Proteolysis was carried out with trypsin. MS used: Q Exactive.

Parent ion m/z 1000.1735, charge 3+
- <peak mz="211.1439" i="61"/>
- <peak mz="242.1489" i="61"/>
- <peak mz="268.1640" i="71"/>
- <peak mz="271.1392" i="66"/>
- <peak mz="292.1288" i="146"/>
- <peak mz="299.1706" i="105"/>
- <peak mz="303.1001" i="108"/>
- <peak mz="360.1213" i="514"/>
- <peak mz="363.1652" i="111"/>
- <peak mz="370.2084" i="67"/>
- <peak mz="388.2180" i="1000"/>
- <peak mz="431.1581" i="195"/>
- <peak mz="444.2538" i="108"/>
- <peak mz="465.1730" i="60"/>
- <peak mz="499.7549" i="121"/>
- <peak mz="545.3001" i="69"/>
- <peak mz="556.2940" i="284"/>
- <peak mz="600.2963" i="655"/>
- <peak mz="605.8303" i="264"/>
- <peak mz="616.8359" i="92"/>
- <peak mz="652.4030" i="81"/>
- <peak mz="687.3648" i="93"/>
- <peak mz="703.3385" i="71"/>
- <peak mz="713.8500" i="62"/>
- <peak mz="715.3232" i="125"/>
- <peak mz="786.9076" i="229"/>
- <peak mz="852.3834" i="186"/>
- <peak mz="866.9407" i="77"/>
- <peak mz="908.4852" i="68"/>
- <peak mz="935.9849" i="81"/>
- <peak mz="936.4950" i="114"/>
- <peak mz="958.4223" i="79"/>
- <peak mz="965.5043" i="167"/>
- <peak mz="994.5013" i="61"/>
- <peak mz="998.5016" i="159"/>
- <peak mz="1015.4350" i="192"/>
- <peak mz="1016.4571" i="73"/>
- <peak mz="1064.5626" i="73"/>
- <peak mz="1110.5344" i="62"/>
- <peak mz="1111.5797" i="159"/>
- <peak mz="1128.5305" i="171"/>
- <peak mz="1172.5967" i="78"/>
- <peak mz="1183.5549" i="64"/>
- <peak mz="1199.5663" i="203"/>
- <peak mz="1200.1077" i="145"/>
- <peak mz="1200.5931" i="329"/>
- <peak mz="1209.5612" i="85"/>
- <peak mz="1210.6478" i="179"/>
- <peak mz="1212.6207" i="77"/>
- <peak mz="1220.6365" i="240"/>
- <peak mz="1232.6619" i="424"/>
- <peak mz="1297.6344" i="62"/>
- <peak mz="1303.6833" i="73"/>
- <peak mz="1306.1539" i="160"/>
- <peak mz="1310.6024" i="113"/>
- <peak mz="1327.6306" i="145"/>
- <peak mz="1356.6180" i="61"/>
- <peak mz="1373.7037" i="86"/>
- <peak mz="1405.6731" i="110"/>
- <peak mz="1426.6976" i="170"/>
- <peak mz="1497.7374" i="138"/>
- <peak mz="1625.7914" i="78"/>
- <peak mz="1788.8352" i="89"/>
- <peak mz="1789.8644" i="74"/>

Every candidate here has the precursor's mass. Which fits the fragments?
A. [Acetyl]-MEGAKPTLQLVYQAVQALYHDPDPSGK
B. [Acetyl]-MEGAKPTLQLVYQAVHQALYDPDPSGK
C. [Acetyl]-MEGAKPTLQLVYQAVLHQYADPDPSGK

A

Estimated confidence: 99%
Matched peaks:
- 242.1489: internal LQ
- 292.1288: internal YQ
- 299.1706: internal QAV
- 303.1001: b(2)+
- 360.1213: b(3)+
- 363.1652: internal YQA
- 370.2084: y(4)-H2O+
- 388.2180: y(4)+
- 431.1581: b(4)+
- 465.1730: internal HDPD
- 499.7549: b(9)++
- 556.2940: b(10)++
- 600.2963: y(6)+
- 605.8303: b(11)++
- 652.4030: internal PTLQLV
- 687.3648: b(12)++
- 713.8500: y(13)++
- 715.3232: y(7)+
- 786.9076: b(14)++
- 852.3834: y(8)+
- 935.9849: b(17)++
- 936.4950: b(17)++ M+1
- 994.5013: prec-NH3+++
- 998.5016: b(9)+
- 1015.4350: y(9)+
- 1110.5344: y(10)-H2O+
- 1111.5797: b(10)+
- 1128.5305: y(10)+
- 1199.5663: y(11)+
- 1200.1077: b(21)++
- 1210.6478: b(11)+
- 1220.6365: y(22)++
- 1297.6344: b(23)-NH3++
- 1306.1539: b(23)++
- 1310.6024: y(12)-NH3+
- 1327.6306: y(12)+
- 1373.7037: b(12)+
- 1426.6976: y(13)+
- 1497.7374: y(14)+
- 1625.7914: y(15)+
- 1788.8352: y(16)+